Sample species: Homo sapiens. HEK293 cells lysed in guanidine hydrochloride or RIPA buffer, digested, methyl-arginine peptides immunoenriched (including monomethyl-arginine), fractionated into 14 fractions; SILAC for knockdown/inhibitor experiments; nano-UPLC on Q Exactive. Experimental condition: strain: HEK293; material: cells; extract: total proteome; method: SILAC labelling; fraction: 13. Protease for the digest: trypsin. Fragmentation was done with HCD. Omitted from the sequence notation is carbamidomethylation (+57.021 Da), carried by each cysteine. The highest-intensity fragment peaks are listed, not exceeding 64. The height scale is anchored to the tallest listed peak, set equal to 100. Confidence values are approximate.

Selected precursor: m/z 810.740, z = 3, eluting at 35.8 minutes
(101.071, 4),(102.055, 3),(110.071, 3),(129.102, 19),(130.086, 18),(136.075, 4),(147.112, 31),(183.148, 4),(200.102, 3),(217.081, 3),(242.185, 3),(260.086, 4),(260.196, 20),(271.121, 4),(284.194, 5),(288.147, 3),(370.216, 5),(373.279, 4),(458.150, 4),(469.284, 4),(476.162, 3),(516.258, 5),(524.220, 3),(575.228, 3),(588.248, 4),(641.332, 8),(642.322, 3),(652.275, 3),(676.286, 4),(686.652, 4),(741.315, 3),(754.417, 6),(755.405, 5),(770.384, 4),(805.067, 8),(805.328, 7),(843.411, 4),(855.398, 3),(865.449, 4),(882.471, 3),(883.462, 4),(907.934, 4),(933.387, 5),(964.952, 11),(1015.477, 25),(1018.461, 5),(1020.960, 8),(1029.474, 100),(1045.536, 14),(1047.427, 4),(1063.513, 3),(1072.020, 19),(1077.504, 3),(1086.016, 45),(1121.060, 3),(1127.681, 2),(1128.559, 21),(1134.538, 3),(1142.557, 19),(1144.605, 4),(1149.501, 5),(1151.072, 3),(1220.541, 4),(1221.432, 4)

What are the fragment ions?
y1+ +K at 147.11, y2+ +I at 260.20, y3+ +I at 373.28, y9+ at 1127.68, b2+ +MR at 288.15, b4+ +EV at 516.26, b5+ +C at 676.29, b6+ +E at 805.33, b7+ +Q at 933.39, b8+ +N at 1047.43, b8++ at 524.22, b9++ +Q at 588.25, b10++ +Q at 652.28, b13++ +LLR at 843.41, b14++ +E at 907.93, b15++ +N at 964.95, b16++ +E at 1029.47, b17++ +I at 1086.02, b18++ +I at 1142.56, y1-H2O+ at 129.10, y1-NH3+ at 130.09, y2-H2O+ at 242.19, b2-NH3+ at 271.12, b16-NH3++ at 1020.96, b17-NH3++ at 1077.50, precursor-NH3+++ at 805.07, imm Q at 101.07, imm E at 102.06

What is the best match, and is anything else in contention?
* MREVCEQNQQLLRENEIIK (prob. 99%)

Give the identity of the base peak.
The peak at m/z 1029.474 comes from b16++, that is, the first 16 residues (MREVCEQNQQLLRENE), charge 2+.

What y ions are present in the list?
y1, y2, y3 and y9.

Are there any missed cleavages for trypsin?
Yes; the enzyme missed 2, after R2 and R13.

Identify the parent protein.
Chromosome-associated kinesin KIF4A (KIF4A, O95239), residues 973 to 991.